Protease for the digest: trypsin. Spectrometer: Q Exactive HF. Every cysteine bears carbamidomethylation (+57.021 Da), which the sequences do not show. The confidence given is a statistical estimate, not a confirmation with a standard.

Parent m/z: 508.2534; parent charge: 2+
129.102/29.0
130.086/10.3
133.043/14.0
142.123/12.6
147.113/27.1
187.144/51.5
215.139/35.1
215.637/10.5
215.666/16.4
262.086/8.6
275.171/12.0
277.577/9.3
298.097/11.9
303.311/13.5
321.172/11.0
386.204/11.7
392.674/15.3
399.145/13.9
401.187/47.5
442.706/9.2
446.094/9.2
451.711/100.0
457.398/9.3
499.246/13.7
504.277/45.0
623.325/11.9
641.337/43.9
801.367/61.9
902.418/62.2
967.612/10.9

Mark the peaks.
y1-H2O (129.102), y1-NH3 (130.086), Imm-C(cam) (133.043), y1 (147.113), a2 (187.144), b2 (215.139), internal TC (262.086), y2 (275.171), internal CH (298.097), y5++ (321.172), y3-NH3 (386.204), y6-NH3++ (392.674), internal TCH (399.145), y6++ (401.187), y7-H2O++ (442.706), y7++ (451.711), prec-H2O++ (499.246), y4 (504.277), y5-H2O (623.325), y5 (641.337), y6 (801.367), y7 (902.418)

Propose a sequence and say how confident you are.
ITCHTQQK - 0.99

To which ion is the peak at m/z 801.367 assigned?
The ion observed at m/z 801.367 is y6. It represents the last 6 residues (CHTQQK), charge 1+.